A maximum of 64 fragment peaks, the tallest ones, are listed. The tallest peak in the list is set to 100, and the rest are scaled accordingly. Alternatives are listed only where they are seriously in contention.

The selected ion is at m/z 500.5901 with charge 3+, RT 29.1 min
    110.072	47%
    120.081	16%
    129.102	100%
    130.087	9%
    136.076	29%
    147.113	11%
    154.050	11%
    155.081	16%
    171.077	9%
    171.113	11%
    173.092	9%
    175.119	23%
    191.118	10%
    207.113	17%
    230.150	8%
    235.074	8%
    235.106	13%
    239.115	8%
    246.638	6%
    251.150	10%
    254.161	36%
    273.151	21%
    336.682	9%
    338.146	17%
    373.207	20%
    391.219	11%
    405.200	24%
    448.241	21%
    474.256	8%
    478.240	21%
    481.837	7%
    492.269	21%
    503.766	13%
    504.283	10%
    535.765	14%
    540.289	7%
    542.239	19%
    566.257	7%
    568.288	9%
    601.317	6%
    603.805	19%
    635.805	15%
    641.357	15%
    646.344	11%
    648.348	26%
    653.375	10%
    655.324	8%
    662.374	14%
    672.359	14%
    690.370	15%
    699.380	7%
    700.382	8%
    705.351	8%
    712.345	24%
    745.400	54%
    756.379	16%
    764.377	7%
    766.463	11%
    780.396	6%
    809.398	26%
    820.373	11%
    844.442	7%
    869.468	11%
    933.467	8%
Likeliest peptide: TKAEHLDHVM(ox)FR, 0.90
Molecular formula: C65H102N20O19S; Error: +8.9 ppm; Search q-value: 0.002; From protein: Phosphoacetylglucosamine mutase (PGM3, O95394); Position in protein: 30-41; Order not shown by the fragments: T1-K2, A3-E4, V9-F11
Marked peaks: 110.072: immonium H; 175.119: y1+; 603.805: y10-CH4SO++; 120.081: immonium F; 756.379: y6-CH4SO+; 641.357: y5-CH4SO+; 635.805: y10++; 535.765: y8++; 503.766: y8-CH4SO++; 869.468: y7-CH4SO+; 820.373: y6+; 568.288: y4+; 705.351: y5+; 933.467: y7+; 230.150: b2+
Probably mixed in: RPHTPTPGIYM(ox)GR (3+), giving 254.161: b2+; 391.219: b3+; 492.269: b4+; 542.239: y4+; 655.324: y5+; 690.370: b6+; 712.345: y6+; 809.398: y7+; 844.442: b8+

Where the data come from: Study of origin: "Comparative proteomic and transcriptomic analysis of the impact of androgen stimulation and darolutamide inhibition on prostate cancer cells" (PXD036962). The biological material was derived from Homo sapiens. The sample: strain: VCaP; material: prostate cancer cell line. The peptides come from proteins digested with trypsin. Setup: Q Exactive Plus, HCD.